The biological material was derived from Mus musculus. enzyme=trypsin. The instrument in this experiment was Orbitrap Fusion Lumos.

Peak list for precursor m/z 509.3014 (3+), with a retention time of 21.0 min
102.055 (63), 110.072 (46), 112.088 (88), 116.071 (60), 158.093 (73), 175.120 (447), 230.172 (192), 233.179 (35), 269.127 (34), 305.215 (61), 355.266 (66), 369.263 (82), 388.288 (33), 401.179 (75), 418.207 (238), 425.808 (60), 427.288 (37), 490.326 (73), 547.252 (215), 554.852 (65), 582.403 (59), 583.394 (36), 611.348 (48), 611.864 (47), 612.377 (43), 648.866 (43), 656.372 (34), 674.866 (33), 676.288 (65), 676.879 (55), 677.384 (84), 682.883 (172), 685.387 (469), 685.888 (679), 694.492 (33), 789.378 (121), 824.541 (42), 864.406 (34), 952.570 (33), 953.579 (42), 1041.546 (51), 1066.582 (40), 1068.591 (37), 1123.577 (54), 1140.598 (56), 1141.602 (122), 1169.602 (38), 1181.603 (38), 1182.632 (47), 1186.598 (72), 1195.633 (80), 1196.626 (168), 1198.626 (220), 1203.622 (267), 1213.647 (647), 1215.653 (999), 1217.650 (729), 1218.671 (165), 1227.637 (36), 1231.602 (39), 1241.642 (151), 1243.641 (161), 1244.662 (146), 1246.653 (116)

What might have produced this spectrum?
#1 (+304.21)-K(+304.21)IEENER, 99%

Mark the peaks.
102.055 [Imm-E] | 112.088 [Imm-R-NH3] | 158.093 [y1-NH3] | 175.120 [y1] | 305.215 [tag ion] | 369.263 [b1^2] | 401.179 [y3-NH3] | 418.207 [y3] | 425.808 [b2^2] | 490.326 [b3^2] | 547.252 [y4] | 554.852 [b4^2] | 611.864 [b5^2] | 676.288 [y5] | 789.378 [y6]

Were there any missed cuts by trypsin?
1, after K1.